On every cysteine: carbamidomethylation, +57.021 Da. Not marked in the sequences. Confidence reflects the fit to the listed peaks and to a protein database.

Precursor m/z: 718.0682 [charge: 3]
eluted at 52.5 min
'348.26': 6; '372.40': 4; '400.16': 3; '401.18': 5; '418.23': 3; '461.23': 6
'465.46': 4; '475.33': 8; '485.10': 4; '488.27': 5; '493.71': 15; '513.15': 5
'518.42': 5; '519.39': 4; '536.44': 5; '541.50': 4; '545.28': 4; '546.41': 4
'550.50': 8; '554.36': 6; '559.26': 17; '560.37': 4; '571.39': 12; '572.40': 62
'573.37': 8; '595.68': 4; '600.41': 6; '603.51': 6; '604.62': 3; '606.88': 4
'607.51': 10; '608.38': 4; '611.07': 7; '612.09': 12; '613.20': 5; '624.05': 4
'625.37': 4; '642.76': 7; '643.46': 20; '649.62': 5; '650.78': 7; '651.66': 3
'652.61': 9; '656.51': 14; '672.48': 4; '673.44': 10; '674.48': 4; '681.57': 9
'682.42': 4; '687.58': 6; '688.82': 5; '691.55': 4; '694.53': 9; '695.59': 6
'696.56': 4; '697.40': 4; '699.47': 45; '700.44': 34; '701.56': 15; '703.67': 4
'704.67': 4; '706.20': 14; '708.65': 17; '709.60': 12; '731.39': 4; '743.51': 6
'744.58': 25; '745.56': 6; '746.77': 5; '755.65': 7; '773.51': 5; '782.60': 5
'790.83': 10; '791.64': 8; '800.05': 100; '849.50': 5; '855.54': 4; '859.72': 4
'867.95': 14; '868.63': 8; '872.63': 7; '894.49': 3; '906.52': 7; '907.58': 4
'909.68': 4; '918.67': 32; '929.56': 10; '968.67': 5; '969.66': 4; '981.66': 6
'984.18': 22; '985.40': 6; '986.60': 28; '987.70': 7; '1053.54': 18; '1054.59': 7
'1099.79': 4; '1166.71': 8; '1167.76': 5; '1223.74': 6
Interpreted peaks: 475.33 [y4]; 572.40 [y5 +P]; 643.46 [y6 +A]; 744.58 [y7 +T]; 872.63 [y8 +Q]; 929.56 [y9 +G]; 986.60 [y10 +G]; 493.71 [y10++]; 550.50 [y11++ +I]; 652.61 [y13++ +GF]; 800.05 [y16++ +PVV]; 867.95 [y17++ +K[+8.0142]]; 918.67 [y18++ +T]; 984.18 [y19++ +M]; 656.51 [y19+++]; 694.53 [y20+++ +N]; 418.23 [b4]; 849.50 [b8]; 906.52 [b9 +G]; 1053.54 [b10 +F]; 1166.71 [b11 +I]; 1223.74 [b12 +G]; 855.54 [y8-NH3]; 400.16 [b4-H2O]; 401.18 [b4-NH3]; 573.37 [y5 M+1]; 745.56 [y7 M+1]; 907.58 [b9 M+1]; 987.70 [y10 M+1]; 1054.59 [b10 M+1]; 1167.76 [b11 M+1]
What it could be:
1) ANMTK[+8.0142]PVVGFIGGQTAPPGK[+8.0142]R[+10.0083] | 99%
PTMs: a heavy SILAC label on K5, a heavy SILAC label on K20 and a heavy SILAC label on R21
Explained intensity: 49%
Bond coverage: 15 of 20
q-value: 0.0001
Protein: Succinate--CoA ligase [ADP-forming] subunit alpha (sucD, P66866)
Position in protein: 224-244
Taxon: Staphylococcus aureus
Precursor neutral mass: 2151.183 Da

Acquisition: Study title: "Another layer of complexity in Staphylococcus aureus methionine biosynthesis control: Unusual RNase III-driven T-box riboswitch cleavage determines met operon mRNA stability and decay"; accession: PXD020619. Sample: Staphylococcus aureus subsp. aureus str. Newman. For digestion, trypsin was used. Tandem mass spectra were obtained by CID. The fragment scans are low resolution (about ±0.5 m/z).